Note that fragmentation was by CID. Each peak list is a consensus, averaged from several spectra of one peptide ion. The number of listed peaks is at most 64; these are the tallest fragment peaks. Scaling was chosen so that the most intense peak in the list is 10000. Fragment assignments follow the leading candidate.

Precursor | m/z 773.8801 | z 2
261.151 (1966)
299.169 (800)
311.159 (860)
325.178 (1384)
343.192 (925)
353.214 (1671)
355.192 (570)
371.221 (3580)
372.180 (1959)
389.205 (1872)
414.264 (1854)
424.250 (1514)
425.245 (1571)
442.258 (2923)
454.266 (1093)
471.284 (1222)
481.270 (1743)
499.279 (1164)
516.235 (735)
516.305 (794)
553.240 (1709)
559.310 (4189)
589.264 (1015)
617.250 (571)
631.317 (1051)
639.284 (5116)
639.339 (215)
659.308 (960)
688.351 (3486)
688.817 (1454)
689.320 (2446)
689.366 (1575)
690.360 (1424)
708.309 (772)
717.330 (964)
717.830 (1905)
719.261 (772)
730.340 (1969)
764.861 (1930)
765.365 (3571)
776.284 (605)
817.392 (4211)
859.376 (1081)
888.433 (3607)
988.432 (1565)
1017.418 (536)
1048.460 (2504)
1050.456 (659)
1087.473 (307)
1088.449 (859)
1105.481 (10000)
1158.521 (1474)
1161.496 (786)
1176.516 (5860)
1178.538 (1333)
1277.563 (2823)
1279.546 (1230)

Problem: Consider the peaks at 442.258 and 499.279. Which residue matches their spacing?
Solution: gap=57.021; residue=glycine (G); residue mass=57.021

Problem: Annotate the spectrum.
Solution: [(261.151, "y2 +NK"), (389.205, "y3 +Q"), (559.310, "y5 +GL"), (688.351, "y6 +E"), (817.392, "y7 +E"), (888.433, "y8 +A"), (1048.460, "y9 +C[Carbamidomethyl]"), (1105.481, "y10 +G"), (553.240, "y10++"), (1176.516, "y11 +A"), (1277.563, "y12 +T"), (639.284, "y12++"), (688.817, "y13++ +V"), (717.330, "y14++ +G"), (371.221, "b4"), (442.258, "b5 +A"), (499.279, "b6 +G"), (659.308, "b7 +C[Carbamidomethyl]"), (730.340, "b8 +A"), (859.376, "b9 +E"), (988.432, "b10 +E"), (1158.521, "b12 +GL"), (372.180, "y3-NH3"), (1087.473, "y10-H2O"), (1088.449, "y10-NH3"), (708.309, "y14-H2O++"), (353.214, "b4-H2O"), (424.250, "b5-H2O"), (481.270, "b6-H2O"), (414.264, "a5"), (471.284, "a6"), (631.317, "a7"), (764.861, "parent-H2O++"), (765.365, "parent-NH3++"), (299.169, "internal GLQ")]

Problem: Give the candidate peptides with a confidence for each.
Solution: LGVTAGC[Carbamidomethyl]AEEGLQNK
Estimated probability: 99%

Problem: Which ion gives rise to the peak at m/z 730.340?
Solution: m/z 730.340 is b8: the first 8 residues (LGVTAGCA), charge 1+.

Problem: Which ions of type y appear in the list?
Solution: y2, y3, y5, y6, y7, y8, y9, y10, y11, y12, y13 and y14.

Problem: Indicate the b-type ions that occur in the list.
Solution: b4, b5, b6, b7, b8, b9, b10 and b12.